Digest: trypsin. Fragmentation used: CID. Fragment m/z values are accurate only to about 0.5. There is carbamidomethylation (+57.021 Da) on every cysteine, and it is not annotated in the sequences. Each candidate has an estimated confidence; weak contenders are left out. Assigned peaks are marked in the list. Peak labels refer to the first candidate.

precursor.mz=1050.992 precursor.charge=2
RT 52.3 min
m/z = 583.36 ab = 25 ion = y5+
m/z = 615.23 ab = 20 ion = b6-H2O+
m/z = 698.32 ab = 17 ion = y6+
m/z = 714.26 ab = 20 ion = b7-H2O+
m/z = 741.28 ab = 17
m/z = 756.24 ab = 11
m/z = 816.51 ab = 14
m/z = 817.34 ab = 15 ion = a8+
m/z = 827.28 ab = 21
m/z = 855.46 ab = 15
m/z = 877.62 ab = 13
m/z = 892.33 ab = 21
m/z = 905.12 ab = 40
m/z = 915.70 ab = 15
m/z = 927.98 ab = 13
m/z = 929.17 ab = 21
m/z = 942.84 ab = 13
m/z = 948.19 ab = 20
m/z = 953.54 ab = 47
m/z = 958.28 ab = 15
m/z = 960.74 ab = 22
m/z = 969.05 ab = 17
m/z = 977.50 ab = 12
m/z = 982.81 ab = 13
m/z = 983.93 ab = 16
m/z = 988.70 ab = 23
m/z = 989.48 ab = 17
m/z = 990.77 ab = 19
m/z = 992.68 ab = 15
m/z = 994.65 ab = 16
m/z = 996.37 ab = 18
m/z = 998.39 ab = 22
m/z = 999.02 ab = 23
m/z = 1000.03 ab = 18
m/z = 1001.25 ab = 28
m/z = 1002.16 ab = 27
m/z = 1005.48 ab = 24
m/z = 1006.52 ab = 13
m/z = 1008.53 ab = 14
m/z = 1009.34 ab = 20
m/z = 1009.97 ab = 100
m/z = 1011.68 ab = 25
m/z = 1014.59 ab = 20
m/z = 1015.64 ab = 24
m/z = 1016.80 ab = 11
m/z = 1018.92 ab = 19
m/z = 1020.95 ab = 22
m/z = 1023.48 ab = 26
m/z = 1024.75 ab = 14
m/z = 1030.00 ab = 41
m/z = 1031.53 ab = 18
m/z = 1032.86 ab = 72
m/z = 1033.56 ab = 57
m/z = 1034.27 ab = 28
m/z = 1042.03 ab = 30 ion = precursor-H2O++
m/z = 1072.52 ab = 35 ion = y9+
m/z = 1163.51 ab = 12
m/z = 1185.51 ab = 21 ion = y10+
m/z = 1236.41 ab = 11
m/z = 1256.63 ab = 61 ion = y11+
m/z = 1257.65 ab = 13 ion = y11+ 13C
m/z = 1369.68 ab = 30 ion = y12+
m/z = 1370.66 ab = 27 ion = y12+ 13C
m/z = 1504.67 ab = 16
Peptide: EGTCQGVIALNMEDGTLHR (prob. 90%)
Mods: only the fixed ones
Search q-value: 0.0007
Neutral mass: 2099.969 Da
Order taken from the database: E1-V7, N11-E13, G15-R19